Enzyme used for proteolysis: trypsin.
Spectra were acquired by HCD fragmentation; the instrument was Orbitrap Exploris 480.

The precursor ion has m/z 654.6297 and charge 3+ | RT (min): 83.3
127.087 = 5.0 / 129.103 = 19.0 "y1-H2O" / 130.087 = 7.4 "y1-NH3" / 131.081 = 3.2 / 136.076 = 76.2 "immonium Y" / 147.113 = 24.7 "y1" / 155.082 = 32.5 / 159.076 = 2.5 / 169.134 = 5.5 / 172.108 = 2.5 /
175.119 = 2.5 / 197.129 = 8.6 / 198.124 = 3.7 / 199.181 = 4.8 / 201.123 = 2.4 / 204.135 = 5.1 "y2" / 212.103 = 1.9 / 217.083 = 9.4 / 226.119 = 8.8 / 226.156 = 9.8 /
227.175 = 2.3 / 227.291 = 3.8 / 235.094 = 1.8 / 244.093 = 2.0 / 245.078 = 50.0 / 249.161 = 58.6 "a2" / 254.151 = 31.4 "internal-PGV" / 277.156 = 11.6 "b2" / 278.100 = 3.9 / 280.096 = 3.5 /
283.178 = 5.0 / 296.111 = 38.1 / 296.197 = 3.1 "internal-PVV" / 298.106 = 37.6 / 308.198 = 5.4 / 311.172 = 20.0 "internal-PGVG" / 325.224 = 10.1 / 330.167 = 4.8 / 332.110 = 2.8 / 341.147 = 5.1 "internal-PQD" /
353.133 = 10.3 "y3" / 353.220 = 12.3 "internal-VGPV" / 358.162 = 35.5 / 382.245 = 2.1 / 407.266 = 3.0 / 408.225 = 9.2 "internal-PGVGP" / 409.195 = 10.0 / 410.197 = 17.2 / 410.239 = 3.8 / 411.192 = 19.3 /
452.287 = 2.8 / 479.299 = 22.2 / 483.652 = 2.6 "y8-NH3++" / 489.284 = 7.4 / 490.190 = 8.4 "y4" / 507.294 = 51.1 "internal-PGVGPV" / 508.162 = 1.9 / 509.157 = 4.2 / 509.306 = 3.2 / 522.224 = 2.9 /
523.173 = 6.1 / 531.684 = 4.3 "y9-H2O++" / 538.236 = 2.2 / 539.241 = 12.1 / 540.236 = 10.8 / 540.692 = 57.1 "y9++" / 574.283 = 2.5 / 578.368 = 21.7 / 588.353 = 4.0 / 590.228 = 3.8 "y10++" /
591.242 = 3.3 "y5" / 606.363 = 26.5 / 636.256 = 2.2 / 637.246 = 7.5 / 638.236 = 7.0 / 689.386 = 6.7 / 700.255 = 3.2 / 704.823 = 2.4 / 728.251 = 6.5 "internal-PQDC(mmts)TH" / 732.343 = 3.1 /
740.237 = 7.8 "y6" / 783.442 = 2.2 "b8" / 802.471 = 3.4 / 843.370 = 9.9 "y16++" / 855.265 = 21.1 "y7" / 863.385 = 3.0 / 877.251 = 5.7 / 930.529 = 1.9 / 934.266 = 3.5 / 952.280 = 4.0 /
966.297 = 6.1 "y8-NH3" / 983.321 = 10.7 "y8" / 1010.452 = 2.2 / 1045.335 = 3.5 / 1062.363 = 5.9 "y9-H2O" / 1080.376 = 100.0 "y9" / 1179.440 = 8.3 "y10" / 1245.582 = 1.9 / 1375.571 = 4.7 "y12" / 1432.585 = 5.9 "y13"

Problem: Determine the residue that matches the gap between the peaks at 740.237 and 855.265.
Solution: Difference 115.028, in line with aspartate (D) (residue mass 115.027).

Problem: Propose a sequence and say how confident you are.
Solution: YLPGVGPVVPQDC(mmts)THC(mmts)GK (firm, 99%)

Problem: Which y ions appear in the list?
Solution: y1, y2, y3, y4, y5, y6, y7, y8, y9, y10, y12, y13 and y16.

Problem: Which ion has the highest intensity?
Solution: m/z 1080.376 is assigned as y9, that is, the last 9 residues (PQDCTHCGK), charge 1+.

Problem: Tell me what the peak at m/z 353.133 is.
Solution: The peak at m/z 353.133 is y3: the last 3 residues (CGK), charge 1+.

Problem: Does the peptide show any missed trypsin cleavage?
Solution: Zero missed sites.